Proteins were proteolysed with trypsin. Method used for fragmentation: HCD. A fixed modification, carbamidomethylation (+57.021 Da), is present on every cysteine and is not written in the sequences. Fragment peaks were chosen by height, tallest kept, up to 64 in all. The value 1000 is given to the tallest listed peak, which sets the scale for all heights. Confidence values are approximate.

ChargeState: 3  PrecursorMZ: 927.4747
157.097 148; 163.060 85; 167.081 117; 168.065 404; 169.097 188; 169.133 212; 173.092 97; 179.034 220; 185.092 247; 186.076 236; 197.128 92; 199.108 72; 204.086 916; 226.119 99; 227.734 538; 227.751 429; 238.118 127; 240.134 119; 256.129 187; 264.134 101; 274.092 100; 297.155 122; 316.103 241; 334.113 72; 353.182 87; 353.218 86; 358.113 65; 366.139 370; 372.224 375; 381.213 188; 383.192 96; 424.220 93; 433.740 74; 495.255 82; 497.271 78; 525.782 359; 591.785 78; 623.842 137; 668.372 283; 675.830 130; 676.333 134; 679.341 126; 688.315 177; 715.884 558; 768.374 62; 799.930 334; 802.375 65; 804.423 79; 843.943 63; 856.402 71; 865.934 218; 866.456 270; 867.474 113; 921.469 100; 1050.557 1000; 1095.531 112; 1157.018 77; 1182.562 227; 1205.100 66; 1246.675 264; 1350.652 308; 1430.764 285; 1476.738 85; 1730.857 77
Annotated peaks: 157.097 -> internal SP-CO | 167.081 -> internal SP-H2O | 169.097 -> internal PA | 169.133 -> internal PV-CO | 173.092 -> b(2) | 185.092 -> internal SP | 197.128 -> internal PV | 199.108 -> internal PT | 226.119 -> internal QP | 238.118 -> internal PAS-H2O | 240.134 -> internal PAA | 256.129 -> internal PAS | 297.155 -> internal PAQ | 353.182 -> internal PASP | 372.224 -> y(3) | 381.213 -> internal PSPV | 383.192 -> internal PSPT | 424.220 -> internal PASPA | 433.740 -> y(8)^2+ | 495.255 -> internal PTPAQ | 525.782 -> y(10)^2+ | 591.785 -> b(12)^2+ | 623.842 -> y(12)^2+ | 668.372 -> y(6) | 675.830 -> b(14)^2+ | 676.333 -> b(14)^2+ isotope | 688.315 -> b(6) | 715.884 -> y(14)^2+ | 799.930 -> y(16)^2+ | 856.402 -> b(8) | 865.934 -> b(18)^2+ | 921.469 -> p-H2O^3+ | 1050.557 -> y(10) | 1095.531 -> b(11) | 1182.562 -> b(12) | 1205.100 -> b(25)^2+ | 1246.675 -> y(12) | 1350.652 -> b(14) | 1430.764 -> y(14) | 1730.857 -> b(18)
Hits:
1) TAEEKEPAAPASPAPSPVPSPTPAQPQK (fairly confident)
Elemental formula: C122H194N32O42
Theoretical neutral mass: 2779.4028 Da
Bond coverage: 11 of 27
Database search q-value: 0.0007
Observed mass: 2779.402 Da
Residues the ladder does not order: T1-A2, E3-E6, P7-A8, A9-A11, P13-A14, P15-S16, P17-V18, P19-S20, P21-T22, P23-Q25, P26-K28